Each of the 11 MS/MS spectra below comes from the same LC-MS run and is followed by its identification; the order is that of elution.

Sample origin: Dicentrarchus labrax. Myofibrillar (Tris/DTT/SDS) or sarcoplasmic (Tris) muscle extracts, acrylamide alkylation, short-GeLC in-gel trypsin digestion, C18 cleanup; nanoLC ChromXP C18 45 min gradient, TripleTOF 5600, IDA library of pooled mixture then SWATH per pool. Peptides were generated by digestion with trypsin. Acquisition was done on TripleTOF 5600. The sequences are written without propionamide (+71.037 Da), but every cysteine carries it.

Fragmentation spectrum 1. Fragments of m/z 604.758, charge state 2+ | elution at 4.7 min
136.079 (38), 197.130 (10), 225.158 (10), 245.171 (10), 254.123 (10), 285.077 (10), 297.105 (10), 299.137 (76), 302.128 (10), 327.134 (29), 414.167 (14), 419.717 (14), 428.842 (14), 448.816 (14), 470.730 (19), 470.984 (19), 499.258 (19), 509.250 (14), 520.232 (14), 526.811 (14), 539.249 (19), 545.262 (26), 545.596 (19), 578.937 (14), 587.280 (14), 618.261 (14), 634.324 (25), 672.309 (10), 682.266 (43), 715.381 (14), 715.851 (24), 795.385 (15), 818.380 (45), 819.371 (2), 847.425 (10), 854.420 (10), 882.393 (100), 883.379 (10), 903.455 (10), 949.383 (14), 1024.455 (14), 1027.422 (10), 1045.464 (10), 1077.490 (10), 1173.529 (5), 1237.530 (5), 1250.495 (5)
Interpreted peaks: 682.266: y6 | 882.393: y8 | 1045.464: y9 | 327.134: b2 | 414.167: b3 | 1027.422: y9-H2O | 509.250: b4-H2O | 883.379: b8-CH4SO | 299.137: a2
Rank 1: YYSLGDM[+15.9949]TDK
Est. probability: 90%
Neutral mass: 1207.501 Da

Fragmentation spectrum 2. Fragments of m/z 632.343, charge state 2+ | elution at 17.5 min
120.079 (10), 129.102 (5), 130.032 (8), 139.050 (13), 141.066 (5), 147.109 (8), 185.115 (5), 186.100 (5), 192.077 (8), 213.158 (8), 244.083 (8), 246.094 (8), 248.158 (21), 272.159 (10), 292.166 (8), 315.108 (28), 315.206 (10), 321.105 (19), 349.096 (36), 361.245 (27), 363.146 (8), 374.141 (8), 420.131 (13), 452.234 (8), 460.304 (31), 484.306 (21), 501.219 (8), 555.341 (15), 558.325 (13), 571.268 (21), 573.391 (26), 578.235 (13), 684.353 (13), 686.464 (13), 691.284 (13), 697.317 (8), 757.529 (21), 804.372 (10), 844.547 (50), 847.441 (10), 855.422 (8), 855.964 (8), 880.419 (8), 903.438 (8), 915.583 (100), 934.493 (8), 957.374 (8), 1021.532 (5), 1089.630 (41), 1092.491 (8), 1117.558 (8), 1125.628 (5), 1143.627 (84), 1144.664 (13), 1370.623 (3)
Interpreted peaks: 147.109: y1 | 248.158: y2 | 361.245: y3 | 460.304: y4 | 573.391: y5 | 686.464: y6 | 757.529: y7 | 844.547: y8 | 915.583: y9 | 1089.630: y10 | 349.096: b2 | 420.131: b3 | 691.284: b6 | 804.372: b7 | 903.438: b8 | 1117.558: b10 | 129.102: y1-H2O | 321.105: a2 | 213.158: internal-IV | 272.159: internal-SAI
Rank 1: CCASAIIVLTK
Est. probability: 99%
Neutral mass: 1262.671 Da

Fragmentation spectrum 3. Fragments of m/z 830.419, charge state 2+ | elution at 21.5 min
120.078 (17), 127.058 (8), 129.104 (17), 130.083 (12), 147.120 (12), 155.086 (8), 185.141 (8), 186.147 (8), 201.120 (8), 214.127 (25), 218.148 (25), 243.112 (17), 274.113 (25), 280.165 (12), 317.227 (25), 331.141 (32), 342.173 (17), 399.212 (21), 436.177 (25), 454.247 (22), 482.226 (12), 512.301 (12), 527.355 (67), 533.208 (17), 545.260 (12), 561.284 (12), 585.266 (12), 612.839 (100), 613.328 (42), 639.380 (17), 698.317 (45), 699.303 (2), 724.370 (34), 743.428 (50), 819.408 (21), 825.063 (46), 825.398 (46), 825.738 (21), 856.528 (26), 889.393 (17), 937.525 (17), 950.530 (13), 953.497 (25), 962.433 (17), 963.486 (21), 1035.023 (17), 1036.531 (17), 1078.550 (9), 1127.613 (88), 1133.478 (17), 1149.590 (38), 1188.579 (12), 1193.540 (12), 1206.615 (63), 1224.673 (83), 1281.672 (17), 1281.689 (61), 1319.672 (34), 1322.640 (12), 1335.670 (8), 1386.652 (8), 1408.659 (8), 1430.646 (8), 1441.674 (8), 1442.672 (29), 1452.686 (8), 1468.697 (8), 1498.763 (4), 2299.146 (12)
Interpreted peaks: 218.148: y2 | 527.355: y5 | 743.428: y7 | 856.528: y8 | 1127.613: y10 | 1224.673: y11 | 612.839: y11 2+ | 1281.689: y12 | 533.208: b5 | 1133.478: b10 | 1442.672: b13 | 201.120: y2-NH3 | 639.380: y6-NH3 | 698.317: internal-PPCISE | 120.078: immonium F
Rank 1: FGCGPPCISEPLVAK
Est. probability: 99%
Neutral mass: 1658.823 Da

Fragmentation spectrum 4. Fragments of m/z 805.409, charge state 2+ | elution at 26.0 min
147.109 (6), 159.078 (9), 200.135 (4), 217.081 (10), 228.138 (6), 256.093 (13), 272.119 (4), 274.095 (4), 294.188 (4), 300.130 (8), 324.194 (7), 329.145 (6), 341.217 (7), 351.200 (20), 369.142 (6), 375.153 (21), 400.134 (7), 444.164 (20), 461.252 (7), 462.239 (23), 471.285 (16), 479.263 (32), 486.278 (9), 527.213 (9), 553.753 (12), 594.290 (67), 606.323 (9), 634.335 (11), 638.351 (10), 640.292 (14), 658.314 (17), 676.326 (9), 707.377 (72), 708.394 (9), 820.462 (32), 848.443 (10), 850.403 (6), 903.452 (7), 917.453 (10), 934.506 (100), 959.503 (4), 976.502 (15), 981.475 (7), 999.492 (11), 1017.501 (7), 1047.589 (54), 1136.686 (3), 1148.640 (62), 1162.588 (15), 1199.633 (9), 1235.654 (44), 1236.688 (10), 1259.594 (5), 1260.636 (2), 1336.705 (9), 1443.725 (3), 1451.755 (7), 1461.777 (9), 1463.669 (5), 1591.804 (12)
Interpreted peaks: 294.188: y2 | 351.200: y3 | 479.263: y4 | 594.290: y5 | 707.377: y6 | 820.462: y7 | 934.506: y8 | 1047.589: y9 | 1148.640: y10 | 1235.654: y11 | 1336.705: y12 | 1451.755: y13 | 159.078: b2 | 375.153: b4 | 676.326: b7 | 903.452: b9 | 461.252: y4-H2O | 462.239: y4-NH3 | 256.093: b3-H2O | 658.314: b7-H2O | 999.492: b10-NH3 | 217.081: internal-TD
Rank 1: GTDTSTLNLIDQGFK
Est. probability: 99%
Neutral mass: 1608.803 Da

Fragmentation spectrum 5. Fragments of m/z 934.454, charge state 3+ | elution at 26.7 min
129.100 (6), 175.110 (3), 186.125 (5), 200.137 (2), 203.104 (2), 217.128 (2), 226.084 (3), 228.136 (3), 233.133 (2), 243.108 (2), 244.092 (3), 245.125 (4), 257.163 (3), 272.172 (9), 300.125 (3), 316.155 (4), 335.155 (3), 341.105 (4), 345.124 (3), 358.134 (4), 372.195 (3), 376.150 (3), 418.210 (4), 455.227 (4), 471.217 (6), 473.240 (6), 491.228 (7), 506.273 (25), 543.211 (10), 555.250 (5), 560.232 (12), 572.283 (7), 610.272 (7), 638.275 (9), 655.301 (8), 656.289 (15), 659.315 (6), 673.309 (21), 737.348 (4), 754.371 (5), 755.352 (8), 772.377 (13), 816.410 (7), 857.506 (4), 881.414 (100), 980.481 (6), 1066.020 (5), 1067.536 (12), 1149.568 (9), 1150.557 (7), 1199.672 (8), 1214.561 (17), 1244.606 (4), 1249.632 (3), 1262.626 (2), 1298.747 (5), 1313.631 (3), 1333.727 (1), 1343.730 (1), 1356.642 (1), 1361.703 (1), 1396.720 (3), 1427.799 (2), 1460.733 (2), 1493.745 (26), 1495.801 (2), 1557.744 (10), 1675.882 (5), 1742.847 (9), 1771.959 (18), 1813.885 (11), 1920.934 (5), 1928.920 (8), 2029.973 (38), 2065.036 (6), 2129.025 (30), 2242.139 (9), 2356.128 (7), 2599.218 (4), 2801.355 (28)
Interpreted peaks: 272.172: y2 | 506.273: y4 | 881.414: y7 | 980.481: y8 | 1067.536: y9 | 1214.561: y10 | 1313.631: y11 | 1557.744: y13 | 1742.847: y15 | 1813.885: y16 | 1928.920: y17 | 2029.973: y18 | 2129.025: y19 | 2242.139: y20 | 2356.128: y21 | 2599.218: y23 | 203.104: b2 | 560.232: b5 | 673.309: b6 | 772.377: b7 | 1244.606: b12 | 1920.934: b18 | 418.210: y3-NH3 | 245.125: y4-NH3 2+ | 1150.557: y10-CH4SO | 1493.745: y13-CH4SO | 2065.036: y19-CH4SO | 543.211: b5-NH3 | 655.301: b6-H2O | 656.289: b6-NH3 | 754.371: b7-H2O | 755.352: b7-NH3 | 175.110: a2 | 2801.355: p | 186.125: internal-GK | 200.137: internal-NL-CO | 228.136: internal-NL | 243.108: internal-QN | 244.092: internal-DQ | 257.163: internal-AGK | 358.134: internal-DQN | 376.150: internal-PYD | 471.217: internal-DQNL | 491.228: internal-PFVM[+15.9949]
Rank 1: TTDQNLVTDAGKPFVM[+15.9949]SVPYDAYPR
Est. probability: 99%
Neutral mass: 2800.340 Da

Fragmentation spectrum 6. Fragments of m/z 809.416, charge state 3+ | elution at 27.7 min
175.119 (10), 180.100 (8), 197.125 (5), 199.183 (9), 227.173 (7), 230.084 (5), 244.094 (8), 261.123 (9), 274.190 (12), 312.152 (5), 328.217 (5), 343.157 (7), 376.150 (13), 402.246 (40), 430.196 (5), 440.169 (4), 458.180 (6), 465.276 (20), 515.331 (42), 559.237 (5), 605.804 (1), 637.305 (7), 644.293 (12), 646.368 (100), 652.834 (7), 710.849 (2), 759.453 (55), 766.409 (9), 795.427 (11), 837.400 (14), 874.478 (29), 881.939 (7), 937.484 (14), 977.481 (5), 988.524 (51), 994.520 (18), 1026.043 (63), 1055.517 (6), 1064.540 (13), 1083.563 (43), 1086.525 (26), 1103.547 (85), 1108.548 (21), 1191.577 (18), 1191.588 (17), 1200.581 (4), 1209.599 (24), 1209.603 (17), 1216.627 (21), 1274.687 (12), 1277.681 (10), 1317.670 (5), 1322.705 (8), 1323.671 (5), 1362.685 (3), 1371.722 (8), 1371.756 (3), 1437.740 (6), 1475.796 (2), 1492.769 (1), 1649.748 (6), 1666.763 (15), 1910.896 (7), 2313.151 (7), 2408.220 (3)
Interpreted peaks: 837.400: y7 | 1064.540: y9 | 1274.687: y11 | 1371.722: y12 | 1026.043: y18 2+ | 1083.563: y19 2+ | 2313.151: y20 | 261.123: b2 | 376.150: b3 | 1055.517: b9 | 1362.685: b12 | 795.427: b14 2+ | 312.152: b3-CH4SO
Rank 1: IM[+15.9949]DPIERPSPPLNLNFSDQVK
Est. probability: 90%
Neutral mass: 2425.226 Da

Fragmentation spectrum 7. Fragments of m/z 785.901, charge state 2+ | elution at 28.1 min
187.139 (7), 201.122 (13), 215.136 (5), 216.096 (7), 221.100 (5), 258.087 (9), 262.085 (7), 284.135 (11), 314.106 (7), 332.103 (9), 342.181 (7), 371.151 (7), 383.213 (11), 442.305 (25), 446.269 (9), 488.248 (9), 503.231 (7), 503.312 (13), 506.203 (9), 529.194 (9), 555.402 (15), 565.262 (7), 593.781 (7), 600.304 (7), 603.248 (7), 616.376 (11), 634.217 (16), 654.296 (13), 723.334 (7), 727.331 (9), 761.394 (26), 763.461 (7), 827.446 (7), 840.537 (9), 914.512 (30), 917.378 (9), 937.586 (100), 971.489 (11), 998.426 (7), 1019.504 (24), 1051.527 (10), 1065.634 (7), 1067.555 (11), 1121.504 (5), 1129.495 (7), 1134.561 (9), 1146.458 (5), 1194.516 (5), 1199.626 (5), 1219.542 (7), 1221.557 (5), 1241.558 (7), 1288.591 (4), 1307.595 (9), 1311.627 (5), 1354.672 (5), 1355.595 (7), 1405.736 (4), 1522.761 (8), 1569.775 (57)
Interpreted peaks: 442.305: y4 | 840.537: y7 | 937.586: y8 | 1065.634: y9 | 332.103: b3 | 634.217: b5 | 1129.495: b9 | 1307.595: b11-H2O
Rank 1: TDDCQPWVLPVVK
Est. probability: 90%
Neutral mass: 1569.787 Da

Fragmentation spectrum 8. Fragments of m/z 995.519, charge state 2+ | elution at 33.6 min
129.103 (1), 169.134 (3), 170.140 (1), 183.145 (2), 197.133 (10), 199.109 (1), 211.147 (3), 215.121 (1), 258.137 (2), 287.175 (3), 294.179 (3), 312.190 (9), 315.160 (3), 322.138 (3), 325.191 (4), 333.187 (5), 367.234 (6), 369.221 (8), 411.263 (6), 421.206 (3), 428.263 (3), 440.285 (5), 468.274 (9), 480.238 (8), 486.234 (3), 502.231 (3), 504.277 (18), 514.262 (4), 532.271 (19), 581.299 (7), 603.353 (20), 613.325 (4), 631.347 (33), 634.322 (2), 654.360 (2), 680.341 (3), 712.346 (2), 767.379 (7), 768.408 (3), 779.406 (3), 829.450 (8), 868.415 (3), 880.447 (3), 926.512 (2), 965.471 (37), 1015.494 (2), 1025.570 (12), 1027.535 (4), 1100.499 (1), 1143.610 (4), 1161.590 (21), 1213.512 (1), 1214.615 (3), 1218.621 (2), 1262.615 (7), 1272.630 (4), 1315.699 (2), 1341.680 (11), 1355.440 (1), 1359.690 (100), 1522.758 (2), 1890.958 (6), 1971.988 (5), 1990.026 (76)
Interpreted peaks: 480.238: y4 | 581.299: y5 | 767.379: y6 | 868.415: y7 | 965.471: y8 | 1161.590: y10 | 1359.690: y12 | 680.341: y12 2+ | 1522.758: y13 | 1890.958: y17 | 411.263: b4 | 468.274: b5 | 631.347: b6 | 829.450: b8 | 926.512: b9 | 1025.570: b10 | 129.103: y1-H2O | 315.160: y3-H2O | 1341.680: y12-H2O | 613.325: b6-H2O | 169.134: a2 | 440.285: a5 | 603.353: a6 | 1990.026: p | 199.109: internal-PT | 294.179: internal-PVP | 312.190: internal-PIT | 322.138: internal-TGY | 486.234: internal-PTWT
Rank 1: VPITGYPTPVPTWTFGEK
Est. probability: 99%
Neutral mass: 1989.023 Da

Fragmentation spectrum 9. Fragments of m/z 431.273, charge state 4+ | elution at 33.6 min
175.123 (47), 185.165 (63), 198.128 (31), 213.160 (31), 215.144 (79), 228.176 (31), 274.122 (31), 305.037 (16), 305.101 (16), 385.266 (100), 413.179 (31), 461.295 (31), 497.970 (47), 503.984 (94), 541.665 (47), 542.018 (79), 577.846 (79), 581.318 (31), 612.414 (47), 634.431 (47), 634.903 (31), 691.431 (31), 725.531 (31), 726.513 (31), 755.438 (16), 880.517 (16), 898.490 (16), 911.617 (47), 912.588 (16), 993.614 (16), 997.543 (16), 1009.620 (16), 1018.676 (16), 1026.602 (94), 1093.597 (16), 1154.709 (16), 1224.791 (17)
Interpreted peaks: 612.414: y5 | 1026.602: y8 | 1154.709: y9 | 577.846: y9 2+ | 503.984: y12 3+ | 541.665: y13 3+ | 213.160: b2 | 185.165: a2
Rank 1: VIEIIKDWLVKPLR
Est. probability: 90%
Neutral mass: 1721.063 Da

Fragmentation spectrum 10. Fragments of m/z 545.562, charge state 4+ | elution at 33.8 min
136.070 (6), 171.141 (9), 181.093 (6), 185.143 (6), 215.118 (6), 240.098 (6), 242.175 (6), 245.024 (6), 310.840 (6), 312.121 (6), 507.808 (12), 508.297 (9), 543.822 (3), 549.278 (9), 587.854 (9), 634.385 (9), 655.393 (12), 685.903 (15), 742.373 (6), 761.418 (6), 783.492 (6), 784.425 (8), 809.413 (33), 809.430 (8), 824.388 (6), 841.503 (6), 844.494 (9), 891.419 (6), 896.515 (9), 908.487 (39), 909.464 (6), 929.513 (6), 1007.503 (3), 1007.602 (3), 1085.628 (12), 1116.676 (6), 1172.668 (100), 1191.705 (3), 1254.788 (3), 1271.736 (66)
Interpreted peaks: 507.808: y8 2+ | 1085.628: y9 | 1172.668: y10 | 1271.736: y11 | 685.903: y12 2+ | 809.413: b6 | 908.487: b7 | 655.393: y5-NH3 | 896.515: y7-NH3
Rank 1: LKQEYFVVSATLQDIIRR
Est. probability: 90%
Neutral mass: 2178.219 Da

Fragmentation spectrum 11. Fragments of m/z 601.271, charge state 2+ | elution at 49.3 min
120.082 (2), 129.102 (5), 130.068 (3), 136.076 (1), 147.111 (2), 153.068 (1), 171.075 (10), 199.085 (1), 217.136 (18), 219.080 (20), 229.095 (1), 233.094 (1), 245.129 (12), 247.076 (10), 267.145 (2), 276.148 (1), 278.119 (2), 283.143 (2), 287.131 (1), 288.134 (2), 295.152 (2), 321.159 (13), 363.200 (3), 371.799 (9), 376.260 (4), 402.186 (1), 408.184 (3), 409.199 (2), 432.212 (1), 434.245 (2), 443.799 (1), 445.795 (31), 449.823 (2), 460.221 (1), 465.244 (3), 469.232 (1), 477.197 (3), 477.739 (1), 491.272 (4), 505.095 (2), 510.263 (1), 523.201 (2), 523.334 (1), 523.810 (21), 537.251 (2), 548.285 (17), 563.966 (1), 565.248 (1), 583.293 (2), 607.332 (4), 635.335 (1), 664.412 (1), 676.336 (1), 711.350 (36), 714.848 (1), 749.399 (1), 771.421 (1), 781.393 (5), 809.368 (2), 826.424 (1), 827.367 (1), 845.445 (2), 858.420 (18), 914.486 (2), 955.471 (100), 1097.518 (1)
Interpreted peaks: 147.111: y1 | 321.159: y2 | 434.245: y3 | 491.272: y4 | 548.285: y5 | 711.350: y6 | 858.420: y7 | 955.471: y8 | 247.076: b2 | 129.102: y1-H2O | 219.080: a2 | 217.136: internal-PF-CO | 245.129: internal-PF | 120.082: immonium F | 136.076: immonium Y
Rank 1: DMPFYGGLCK
Est. probability: 99%
Neutral mass: 1200.527 Da